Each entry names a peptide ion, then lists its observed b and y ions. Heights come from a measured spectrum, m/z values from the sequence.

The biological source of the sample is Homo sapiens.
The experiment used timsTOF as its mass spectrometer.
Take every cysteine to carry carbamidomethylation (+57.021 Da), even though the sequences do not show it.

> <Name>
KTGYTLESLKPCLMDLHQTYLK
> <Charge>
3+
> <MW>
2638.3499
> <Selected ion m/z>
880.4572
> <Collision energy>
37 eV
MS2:
#1 (287.171 84) = b3
#2 (423.260 27) = y3
#3 (450.235 28) = b4
#4 (609.840 67) = b11^2
#5 (789.425 37) = y6
#6 (869.431 40) = b15^2
#7 (880.441 38) = b8
#8 (880.465 100) = y14^2
#9 (902.509 63) = y7
#10 (923.981 44) = y15^2
#11 (925.973 54) = b16^2
#12 (988.503 55) = y16^2
#13 (1017.536 41) = y8
#14 (1121.620 32) = b10
#15 (1148.577 14) = y9
#16 (1256.135 55) = y21^2
#17 (1518.744 14) = y12

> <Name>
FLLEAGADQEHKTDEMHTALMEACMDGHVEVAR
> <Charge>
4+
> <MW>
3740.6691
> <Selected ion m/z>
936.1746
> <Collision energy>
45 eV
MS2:
#1 (261.160 75) = b2
#2 (374.244 67) = b3
#3 (441.725 100) = y8^2
#4 (474.267 8) = y4
#5 (507.245 75) = y9^2
#6 (573.336 57) = y5
#7 (574.324 46) = b5
#8 (670.336 24) = b12^2
#9 (702.382 29) = b7
#10 (767.416 12) = y7
#11 (882.443 23) = y8
#12 (895.405 57) = y16^2
#13 (963.935 71) = y17^2
#14 (976.944 58) = b17^2
#15 (1093.976 70) = y19^2
#16 (1119.528 50) = b20^2
#17 (1173.514 40) = y10
#18 (1211.569 19) = b11
#19 (1244.551 54) = y11
#20 (1285.089 63) = b23^2
#21 (1373.594 39) = y12
#22 (1504.634 17) = y13

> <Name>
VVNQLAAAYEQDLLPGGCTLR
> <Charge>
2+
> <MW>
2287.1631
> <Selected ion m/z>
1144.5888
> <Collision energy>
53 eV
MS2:
#1 (313.187 27) = b3
#2 (389.251 10) = y3
#3 (441.246 18) = b4
#4 (549.281 6) = y4
#5 (554.330 11) = b5
#6 (606.303 18) = y5
#7 (625.367 17) = b6
#8 (663.324 12) = y6
#9 (696.404 11) = b7
#10 (760.377 100) = y7
#11 (767.441 15) = b8
#12 (873.461 10) = y8
#13 (930.504 30) = b9
#14 (986.545 14) = y9
#15 (1059.547 8) = b10
#16 (1101.572 12) = y10
#17 (1187.605 10) = b11
#18 (1229.631 2) = y11
#19 (1358.673 12) = y12
#20 (1415.717 4) = b13
#21 (1521.737 9) = y13
#22 (1528.801 15) = b14
#23 (1592.774 10) = y14

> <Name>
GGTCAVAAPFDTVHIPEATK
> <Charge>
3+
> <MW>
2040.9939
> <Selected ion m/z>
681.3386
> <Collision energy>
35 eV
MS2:
#1 (398.222 45) = y7^2
#2 (545.293 30) = y5
#3 (546.234 26) = b6
#4 (677.854 26) = y12^2
#5 (713.372 32) = y13^2
#6 (748.891 47) = y14^2
#7 (785.361 26) = b9
#8 (795.436 23) = y7
#9 (833.944 100) = y16^2
#10 (1110.579 17) = y10

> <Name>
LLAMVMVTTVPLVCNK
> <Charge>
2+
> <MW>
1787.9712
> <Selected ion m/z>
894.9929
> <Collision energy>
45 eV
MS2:
#1 (261.156 71) = y2
#2 (298.213 80) = b3
#3 (421.186 78) = y3
#4 (429.253 100) = b4
#5 (520.255 64) = y4
#6 (528.321 46) = b5
#7 (659.362 57) = b6
#8 (730.392 79) = y6
#9 (829.460 43) = y7
#10 (859.478 51) = b8
#11 (930.508 66) = y8
#12 (1031.555 20) = y9
#13 (1130.624 68) = y10
#14 (1261.664 10) = y11
#15 (1360.733 43) = y12

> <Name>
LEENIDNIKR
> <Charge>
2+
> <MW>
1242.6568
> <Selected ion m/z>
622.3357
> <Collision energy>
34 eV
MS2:
#1 (303.214 69) = y2
#2 (486.219 47) = b4
#3 (530.341 100) = y4
#4 (599.304 48) = b5
#5 (645.368 89) = y5
#6 (758.452 71) = y6
#7 (872.495 49) = y7
#8 (1001.537 68) = y8
#9 (1130.580 98) = y9

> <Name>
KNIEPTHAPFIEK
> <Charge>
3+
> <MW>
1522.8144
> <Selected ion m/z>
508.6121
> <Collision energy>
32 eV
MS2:
#1 (389.239 82) = y3
#2 (485.272 76) = b4
#3 (494.764 72) = b9^2
#4 (568.298 82) = b10^2
#5 (633.361 51) = y5
#6 (683.372 22) = b6
#7 (841.457 24) = y7
#8 (891.468 46) = b8
#9 (942.504 9) = y8
#10 (1039.557 100) = y9
#11 (1135.589 55) = b10

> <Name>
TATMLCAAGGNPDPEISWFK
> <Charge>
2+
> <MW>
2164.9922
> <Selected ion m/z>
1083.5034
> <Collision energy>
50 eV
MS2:
#1 (274.140 31) = b3
#2 (405.180 29) = b4
#3 (480.261 19) = y3
#4 (518.264 25) = b5
#5 (567.293 100) = y4
#6 (680.377 44) = y5
#7 (749.332 14) = b7
#8 (820.369 61) = b8
#9 (877.391 30) = b9
#10 (906.472 84) = y7
#11 (934.412 36) = b10
#12 (1021.499 21) = y8
#13 (1048.455 13) = b11
#14 (1118.552 6) = y9
#15 (1232.595 68) = y10
#16 (1260.535 16) = b13
#17 (1417.675 18) = y13
#18 (1599.714 16) = b16

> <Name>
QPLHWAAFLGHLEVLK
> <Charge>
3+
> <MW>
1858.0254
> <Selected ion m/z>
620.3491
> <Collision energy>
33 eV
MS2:
#1 (369.729 57) = y6^2
#2 (398.240 52) = y7^2
#3 (454.782 53) = y8^2
#4 (488.308 28) = y4
#5 (528.316 78) = y9^2
#6 (563.835 45) = y10^2
#7 (601.392 100) = y5
#8 (733.378 27) = b6
#9 (738.451 48) = y6
#10 (795.472 22) = y7
#11 (800.425 43) = b14^2
#12 (804.415 28) = b7
#13 (908.556 32) = y8
#14 (951.484 40) = b8